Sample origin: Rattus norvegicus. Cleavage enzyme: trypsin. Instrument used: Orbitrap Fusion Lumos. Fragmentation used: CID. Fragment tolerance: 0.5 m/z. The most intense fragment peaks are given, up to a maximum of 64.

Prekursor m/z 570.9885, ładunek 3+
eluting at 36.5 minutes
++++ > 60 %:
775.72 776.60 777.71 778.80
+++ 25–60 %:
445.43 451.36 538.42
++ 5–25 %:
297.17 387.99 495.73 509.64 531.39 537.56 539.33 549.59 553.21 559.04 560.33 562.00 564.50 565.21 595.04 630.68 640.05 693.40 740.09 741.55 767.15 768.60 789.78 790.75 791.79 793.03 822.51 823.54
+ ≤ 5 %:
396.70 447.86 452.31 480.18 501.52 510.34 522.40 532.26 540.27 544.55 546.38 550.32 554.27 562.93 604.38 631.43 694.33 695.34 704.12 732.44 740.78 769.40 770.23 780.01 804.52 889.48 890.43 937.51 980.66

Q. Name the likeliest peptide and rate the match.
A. (+304.21)-SRPEDEELK(+304.21) (secure, 98%)

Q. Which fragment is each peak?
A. b4^2 387.99, b5^2 445.43, y1 451.36, y1+i 452.31, b6^2 509.64, y2 564.50, b8^2 630.68, y3 693.40, y3+i 694.33, y4 822.51, y4+i 823.54, b5 889.48, b5+i 890.43, y5 937.51

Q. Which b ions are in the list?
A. b4, b5, b6 and b8.